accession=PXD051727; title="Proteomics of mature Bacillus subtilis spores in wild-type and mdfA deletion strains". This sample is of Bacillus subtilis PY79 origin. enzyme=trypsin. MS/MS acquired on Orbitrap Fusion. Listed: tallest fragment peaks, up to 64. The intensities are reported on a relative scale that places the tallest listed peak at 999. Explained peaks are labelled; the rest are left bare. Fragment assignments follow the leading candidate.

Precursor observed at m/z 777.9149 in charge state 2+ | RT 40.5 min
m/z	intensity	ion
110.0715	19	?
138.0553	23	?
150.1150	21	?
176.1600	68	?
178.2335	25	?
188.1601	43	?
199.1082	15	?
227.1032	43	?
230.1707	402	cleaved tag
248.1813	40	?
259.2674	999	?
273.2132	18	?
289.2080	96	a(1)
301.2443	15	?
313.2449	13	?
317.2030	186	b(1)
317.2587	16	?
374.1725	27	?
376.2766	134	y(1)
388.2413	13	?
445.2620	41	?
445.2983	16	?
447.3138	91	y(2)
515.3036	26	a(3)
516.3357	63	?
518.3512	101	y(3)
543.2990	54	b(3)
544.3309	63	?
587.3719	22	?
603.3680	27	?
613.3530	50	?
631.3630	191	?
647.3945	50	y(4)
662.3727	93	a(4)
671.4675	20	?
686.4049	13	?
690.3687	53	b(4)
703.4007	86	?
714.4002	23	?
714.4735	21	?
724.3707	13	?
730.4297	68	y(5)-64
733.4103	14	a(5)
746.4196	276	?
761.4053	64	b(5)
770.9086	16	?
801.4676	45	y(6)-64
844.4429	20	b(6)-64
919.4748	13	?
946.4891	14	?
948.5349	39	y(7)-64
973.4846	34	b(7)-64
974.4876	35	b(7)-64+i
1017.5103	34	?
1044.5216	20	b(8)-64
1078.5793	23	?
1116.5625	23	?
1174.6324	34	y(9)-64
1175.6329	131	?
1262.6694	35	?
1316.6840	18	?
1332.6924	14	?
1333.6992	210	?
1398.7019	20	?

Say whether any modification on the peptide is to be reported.
Yes, as follows: a TMT 6/10/11-plex tag on the N-terminus, oxidation on M6 and a TMT 6/10/11-plex tag on K10.

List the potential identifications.
* [TMT6plex]-SPEFAM[Oxidation]EAAK[TMT6plex] (prob. 99%)

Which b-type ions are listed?
b1, b3, b4 and b5.

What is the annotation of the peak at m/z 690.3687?
Ion: b(4). m/z: 690.3687. Corresponds to the first 4 residues (SPEF), charge 1+.

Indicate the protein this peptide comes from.
Phosphoglucomutase (pgcA, P18159), residues 98 to 107.